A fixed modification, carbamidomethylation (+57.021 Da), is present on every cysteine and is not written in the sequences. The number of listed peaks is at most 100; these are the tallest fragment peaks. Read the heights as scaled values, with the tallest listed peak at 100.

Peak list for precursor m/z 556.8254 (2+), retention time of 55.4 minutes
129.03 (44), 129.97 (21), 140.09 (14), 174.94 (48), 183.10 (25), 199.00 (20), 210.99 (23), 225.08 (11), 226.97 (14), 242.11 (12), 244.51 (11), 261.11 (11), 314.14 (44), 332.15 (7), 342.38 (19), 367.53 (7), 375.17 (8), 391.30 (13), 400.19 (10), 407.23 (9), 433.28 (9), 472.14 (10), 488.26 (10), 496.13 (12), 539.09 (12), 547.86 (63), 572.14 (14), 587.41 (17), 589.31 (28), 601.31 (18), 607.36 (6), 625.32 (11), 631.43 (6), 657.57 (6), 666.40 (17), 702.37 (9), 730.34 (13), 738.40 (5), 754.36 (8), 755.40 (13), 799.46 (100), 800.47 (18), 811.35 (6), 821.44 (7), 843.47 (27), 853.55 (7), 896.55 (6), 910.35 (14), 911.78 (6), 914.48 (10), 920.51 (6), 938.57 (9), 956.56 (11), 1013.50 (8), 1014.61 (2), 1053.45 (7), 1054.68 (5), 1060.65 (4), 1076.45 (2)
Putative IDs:
- (+42.01)-RDPLTITVR - 80%
- something unlisted - 20%
Precursor neutral mass: 1111.636 Da
Peak identities: {"799.46": "y7", "547.86": "prec-H2O^2", "174.94": "y1", "314.14": "b2", "589.31": "y5", "199.00": "b1", "800.47": "y7 13C", "625.32": "b5", "914.48": "y8", "400.19": "y7^2", "488.26": "y4", "702.37": "y6", "938.57": "b8", "375.17": "y3", "821.44": "b7-H2O", "811.35": "a7", "607.36": "b5-H2O", "896.55": "y8-H2O", "920.51": "b8-H2O", "738.40": "b6"}

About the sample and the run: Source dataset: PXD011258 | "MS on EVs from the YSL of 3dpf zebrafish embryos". Taxonomy: Danio rerio. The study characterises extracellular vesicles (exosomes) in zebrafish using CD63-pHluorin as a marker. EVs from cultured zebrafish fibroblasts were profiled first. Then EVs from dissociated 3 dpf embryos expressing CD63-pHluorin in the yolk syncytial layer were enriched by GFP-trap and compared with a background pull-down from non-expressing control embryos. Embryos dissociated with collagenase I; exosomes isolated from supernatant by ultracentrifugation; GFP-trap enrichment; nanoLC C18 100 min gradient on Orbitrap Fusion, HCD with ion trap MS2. The proteins were cleaved with trypsin. Which instrument and fragmentation? LTQ Orbitrap and HCD. MS2 resolution: low (0.5 m/z tolerance).